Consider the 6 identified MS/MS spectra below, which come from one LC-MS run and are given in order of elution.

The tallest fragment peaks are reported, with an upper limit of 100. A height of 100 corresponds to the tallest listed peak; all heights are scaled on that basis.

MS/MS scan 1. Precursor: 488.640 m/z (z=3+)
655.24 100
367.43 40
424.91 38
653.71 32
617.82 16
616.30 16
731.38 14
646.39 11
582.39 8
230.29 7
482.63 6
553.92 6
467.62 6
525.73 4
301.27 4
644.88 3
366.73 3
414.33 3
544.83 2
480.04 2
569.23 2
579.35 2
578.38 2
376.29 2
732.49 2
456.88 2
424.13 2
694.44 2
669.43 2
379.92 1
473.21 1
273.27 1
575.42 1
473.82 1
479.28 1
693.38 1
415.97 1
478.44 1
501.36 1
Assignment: (tmt)-AISDDK(tmt)K(tmt) (prob. 98%)
Peaks accounted for: 367.43 y2²⁺, 424.91 y3²⁺, 525.73 y5²⁺, 582.39 y6²⁺, 301.27 b1, 414.33 b2, 616.30 b4, 731.38 b5, 544.83 b6²⁺, 732.49 b5 isotope

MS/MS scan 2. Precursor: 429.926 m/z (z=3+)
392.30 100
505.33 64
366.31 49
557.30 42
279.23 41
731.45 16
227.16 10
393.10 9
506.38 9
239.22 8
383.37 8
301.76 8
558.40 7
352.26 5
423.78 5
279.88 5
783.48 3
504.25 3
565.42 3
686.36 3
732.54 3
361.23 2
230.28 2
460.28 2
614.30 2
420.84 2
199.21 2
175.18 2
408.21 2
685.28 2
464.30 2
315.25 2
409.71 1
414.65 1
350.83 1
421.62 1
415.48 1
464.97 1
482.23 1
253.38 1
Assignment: K(tmt)FPEPVSVR (prob. 95%)
Peaks accounted for: 361.23 y3, 460.28 y4, 279.23 y5²⁺, 686.36 y6, 783.48 y7, 392.30 y7²⁺, 505.33 b2, 301.76 b3²⁺, 731.45 b4, 366.31 b4²⁺, 383.37 y7-H2O²⁺, 557.30 y5 or b8²⁺, 506.38 b2 isotope, 732.54 b4 isotope

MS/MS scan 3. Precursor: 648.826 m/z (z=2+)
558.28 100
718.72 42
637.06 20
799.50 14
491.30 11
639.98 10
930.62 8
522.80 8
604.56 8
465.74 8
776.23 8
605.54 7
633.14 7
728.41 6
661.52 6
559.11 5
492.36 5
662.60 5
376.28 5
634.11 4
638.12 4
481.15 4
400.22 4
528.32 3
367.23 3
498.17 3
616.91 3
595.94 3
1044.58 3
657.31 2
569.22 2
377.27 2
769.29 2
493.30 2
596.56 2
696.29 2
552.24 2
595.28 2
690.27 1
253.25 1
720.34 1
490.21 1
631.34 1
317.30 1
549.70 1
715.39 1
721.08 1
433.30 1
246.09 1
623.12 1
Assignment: (tmt)-QAVEAAMNAY (prob. 90%)
Peaks accounted for: 367.23 y3, 498.17 y4, 569.22 y5, 528.32 b3, 657.31 b4, 728.41 b5, 799.50 b6, 930.62 b7, 1044.58 b8, 481.15 y4-NH3, 639.98 precursor-H2O²⁺

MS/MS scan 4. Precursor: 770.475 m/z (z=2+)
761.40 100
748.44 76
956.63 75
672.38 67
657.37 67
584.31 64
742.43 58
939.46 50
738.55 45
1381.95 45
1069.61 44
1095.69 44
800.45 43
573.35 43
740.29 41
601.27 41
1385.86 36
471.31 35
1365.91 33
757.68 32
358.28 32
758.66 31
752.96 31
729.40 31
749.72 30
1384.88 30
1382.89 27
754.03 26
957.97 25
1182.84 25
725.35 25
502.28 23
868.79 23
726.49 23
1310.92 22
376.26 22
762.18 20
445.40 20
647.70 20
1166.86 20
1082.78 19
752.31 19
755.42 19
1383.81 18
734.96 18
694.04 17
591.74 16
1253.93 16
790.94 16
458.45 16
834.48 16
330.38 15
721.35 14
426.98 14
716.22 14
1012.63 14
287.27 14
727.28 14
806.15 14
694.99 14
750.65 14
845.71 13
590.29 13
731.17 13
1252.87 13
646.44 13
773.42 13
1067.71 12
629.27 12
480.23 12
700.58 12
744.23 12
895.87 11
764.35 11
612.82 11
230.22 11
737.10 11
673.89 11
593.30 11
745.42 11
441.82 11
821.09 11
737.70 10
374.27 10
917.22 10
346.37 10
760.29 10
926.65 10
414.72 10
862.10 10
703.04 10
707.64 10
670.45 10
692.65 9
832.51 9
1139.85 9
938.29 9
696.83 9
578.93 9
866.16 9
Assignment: (tmt)-GSAGVATPLVGLLR (prob. 99%)
Peaks accounted for: 458.45 y4, 670.45 y6, 939.46 y9, 1095.69 y11, 1166.86 y12, 1253.93 y13, 287.27 b1, 374.27 b2, 445.40 b3, 502.28 b4, 601.27 b5, 672.38 b6, 773.42 b7, 1082.78 b10, 1139.85 b11, 1252.87 b12, 1365.91 b13, 755.42 b7-H2O, 573.35 a5, 761.40 precursor-H2O²⁺

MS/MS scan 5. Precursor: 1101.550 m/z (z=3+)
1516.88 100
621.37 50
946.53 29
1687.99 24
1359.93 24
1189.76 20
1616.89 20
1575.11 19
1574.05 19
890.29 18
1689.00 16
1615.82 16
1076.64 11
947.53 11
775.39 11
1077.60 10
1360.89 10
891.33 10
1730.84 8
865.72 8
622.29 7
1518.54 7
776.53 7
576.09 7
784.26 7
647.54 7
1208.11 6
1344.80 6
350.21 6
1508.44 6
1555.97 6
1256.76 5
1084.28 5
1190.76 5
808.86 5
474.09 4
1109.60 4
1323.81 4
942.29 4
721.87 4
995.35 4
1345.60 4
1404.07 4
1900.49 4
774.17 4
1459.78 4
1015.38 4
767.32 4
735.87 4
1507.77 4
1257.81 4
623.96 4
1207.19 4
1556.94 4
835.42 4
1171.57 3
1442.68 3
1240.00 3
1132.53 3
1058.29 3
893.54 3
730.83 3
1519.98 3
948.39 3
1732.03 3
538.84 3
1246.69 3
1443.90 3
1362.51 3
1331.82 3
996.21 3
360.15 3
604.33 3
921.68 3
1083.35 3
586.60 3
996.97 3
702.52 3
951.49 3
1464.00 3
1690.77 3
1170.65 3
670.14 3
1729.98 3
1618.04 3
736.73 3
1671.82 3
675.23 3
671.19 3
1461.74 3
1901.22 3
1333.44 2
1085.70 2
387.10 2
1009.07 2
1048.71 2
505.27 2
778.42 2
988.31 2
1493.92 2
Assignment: (tmt)-FQAAQN(deam)GEIGITINPDFFYPLDPHDPR (prob. 90%) / (tmt)-FQAAQ(deam)NGEIGITINPDFFYPLDPHDPR (prob. 5%)
Peaks accounted for under the best match: 621.37 y5, 946.53 y8, 1109.60 y9, 1256.76 y10, 1615.82 y13, 1729.98 y14, 865.72 y14²⁺, 1207.19 y21²⁺, 1464.00 y26²⁺, 505.27 b2, 647.54 b4, 775.39 b5, 890.29 b6, 1076.64 b8, 1189.76 b9, 1246.69 b10, 1359.93 b11, 1574.05 b13, 1687.99 b14, 604.33 y5-NH3, 622.29 y5 isotope, 891.33 b6 isotope, 1190.76 b9 isotope, 1257.81 y10 isotope, 1360.89 b11 isotope, 1575.11 b13 isotope, 1616.89 y13 isotope, 1689.00 b14 isotope

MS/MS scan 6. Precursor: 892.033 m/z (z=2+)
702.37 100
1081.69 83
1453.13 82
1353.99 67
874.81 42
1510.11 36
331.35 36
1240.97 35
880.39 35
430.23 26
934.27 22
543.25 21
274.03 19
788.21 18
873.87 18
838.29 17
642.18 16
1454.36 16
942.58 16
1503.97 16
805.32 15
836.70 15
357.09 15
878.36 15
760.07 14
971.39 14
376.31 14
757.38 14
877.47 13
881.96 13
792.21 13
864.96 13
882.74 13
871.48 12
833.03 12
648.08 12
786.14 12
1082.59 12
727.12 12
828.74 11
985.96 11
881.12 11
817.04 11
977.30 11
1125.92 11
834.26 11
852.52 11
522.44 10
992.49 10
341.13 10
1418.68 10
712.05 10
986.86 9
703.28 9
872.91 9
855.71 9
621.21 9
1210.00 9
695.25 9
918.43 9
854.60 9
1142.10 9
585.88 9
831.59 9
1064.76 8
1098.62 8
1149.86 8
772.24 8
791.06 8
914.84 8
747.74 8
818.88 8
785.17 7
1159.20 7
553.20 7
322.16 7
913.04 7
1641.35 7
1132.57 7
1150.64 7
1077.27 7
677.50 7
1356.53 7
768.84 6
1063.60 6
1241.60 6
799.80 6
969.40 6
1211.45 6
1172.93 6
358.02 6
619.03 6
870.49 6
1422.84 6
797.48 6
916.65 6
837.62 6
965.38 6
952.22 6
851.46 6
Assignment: (tmt)-LVFIPINN(deam)VIVGPSA (prob. 85%) / (tmt)-LVFIPIN(deam)NVIVGPSA (prob. 10%)
Peaks accounted for under the best match: 274.03 y3, 331.35 y4, 430.23 y5, 543.25 y6, 757.38 y8, 871.48 y9, 1081.69 y11, 702.37 b4, 799.80 b5, 1240.97 b9, 1353.99 b10, 1453.13 b11, 1510.11 b12, 854.60 y9-NH3, 1063.60 y11-H2O, 1064.76 y11-NH3, 1422.84 y14-H2O, 703.28 b4 isotope, 1082.59 y11 isotope

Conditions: The sample under study is from Paratrimastix pyriformis. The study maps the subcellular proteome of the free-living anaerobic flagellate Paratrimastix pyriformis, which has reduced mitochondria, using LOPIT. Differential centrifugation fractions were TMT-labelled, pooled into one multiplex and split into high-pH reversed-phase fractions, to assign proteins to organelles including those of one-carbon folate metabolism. Recorded for this sample: material: cells; tmt channels: differential centrifugation subcellular fractions (LOPIT). Proteolysis: trypsin. The mass spectrometer used was Orbitrap Fusion, with CID as the fragmentation method. Low-resolution MS/MS; allow 0.5 m/z on fragment masses.